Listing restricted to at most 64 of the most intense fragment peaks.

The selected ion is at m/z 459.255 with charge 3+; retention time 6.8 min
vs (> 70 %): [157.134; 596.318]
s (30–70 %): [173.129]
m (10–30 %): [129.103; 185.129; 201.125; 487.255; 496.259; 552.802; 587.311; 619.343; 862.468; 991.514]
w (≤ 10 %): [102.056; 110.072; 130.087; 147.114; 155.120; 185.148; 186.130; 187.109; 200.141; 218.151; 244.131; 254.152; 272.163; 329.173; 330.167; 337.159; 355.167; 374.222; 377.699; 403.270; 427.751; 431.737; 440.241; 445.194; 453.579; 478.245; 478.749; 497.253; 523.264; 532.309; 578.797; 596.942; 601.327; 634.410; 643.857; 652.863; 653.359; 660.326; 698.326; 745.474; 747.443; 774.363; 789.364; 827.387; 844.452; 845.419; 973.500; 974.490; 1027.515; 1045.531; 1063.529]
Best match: AISIEDKSEGKAK 0.99
Modifications: none; Matched intensity: 83%; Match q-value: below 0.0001; Source protein: ABC transporter (DEACI_2835, A0A8S0WGT0); Residues: 2-14; Neutral mass: 1374.743 Da; Residues the ladder does not order: G10-K11
Marked peaks:
- 102.056: Imm-E
- 129.103: y1-H2O
- 130.087: y1-NH3
- 147.114: y1
- 157.134: a2
- 185.129: b2
- 186.130: b2 M+1
- 200.141: y2-H2O
- 201.125: y2-NH3
- 218.151: y2
- 244.131: internal DK
- 254.152: b3-H2O
- 272.163: b3
- 330.167: internal SIE
- 374.222: y7²⁺
- 403.270: y4
- 431.737: y8²⁺
- 445.194: internal SIED
- 453.579: precursor-NH3³⁺
- 478.245: b9-H2O²⁺
- 478.749: b9-H2O²⁺ M+1
- 487.255: b9²⁺
- 496.259: y9²⁺
- 532.309: y5
- 552.802: y10²⁺
- 587.311: y11-H2O²⁺
- 596.318: y11²⁺
- 601.327: y6-H2O
- 619.343: y6
- 643.857: y12-H2O²⁺
- 652.863: y12²⁺
- 653.359: y12²⁺ M+1
- 747.443: y7
- 844.452: b8
- 862.468: y8
- 973.500: b9
- 974.490: y9-NH3
- 991.514: y9

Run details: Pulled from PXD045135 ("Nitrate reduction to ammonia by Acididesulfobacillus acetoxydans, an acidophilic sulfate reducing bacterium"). Sample from Acididesulfobacillus acetoxydans. Experimental condition: strain: DSM 29876; material: cells; medium: anoxic basal medium with glycerol and yeast extract; time: mid-exponential phase; treatment: sulfate as electron acceptor (20 mM sulfate). The enzyme used for digestion was trypsin. Acquisition: HCD on Orbitrap Exploris 480.